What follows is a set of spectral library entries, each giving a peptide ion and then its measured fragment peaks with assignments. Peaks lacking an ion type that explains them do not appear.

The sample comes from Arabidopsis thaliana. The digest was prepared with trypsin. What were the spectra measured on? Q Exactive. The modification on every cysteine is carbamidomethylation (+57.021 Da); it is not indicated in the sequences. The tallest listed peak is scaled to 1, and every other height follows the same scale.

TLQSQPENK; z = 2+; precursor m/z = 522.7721
129.103: 0.105 (y_1-H2O) / 130.087: 0.029 (y_1-NH3) / 147.114: 0.058 (y_1) / 187.145: 1.000 (a_2) / 198.088: 0.034 (int QS-H2O) / 199.108: 0.013 (int PE-CO) /
209.093: 0.013 (int PE-H2O) / 215.141: 0.160 (b_2) / 216.099: 0.039 (int QS) / 226.120: 0.038 (int QP) / 227.104: 0.047 (int PE) / 243.147: 0.017 (y_2-H2O) /
244.132: 0.041 (y_4++) / 261.157: 0.183 (y_2) / 325.186: 0.012 (b_3-H2O) / 326.148: 0.042 (int QSQ-H2O) / 341.147: 0.071 (int PEN) / 343.200: 0.017 (b_3) /
344.156: 0.016 (int QSQ) / 355.164: 0.011 (int QPE) / 372.189: 0.015 (y_3-H2O) / 406.700: 0.102 (y_7-H2O++) / 469.244: 0.018 (y_4-H2O) / 470.228: 0.071 (y_4-NH3) /
487.254: 0.587 (y_4) / 597.301: 0.039 (y_5-H2O) / 598.289: 0.071 (y_5-NH3) / 615.312: 0.014 (y_5) / 702.344: 0.223 (y_6) / 812.405: 0.081 (y_7-H2O) /
813.380: 0.257 (y_7-NH3) / 830.407: 0.184 (y_7)
Probability: 99%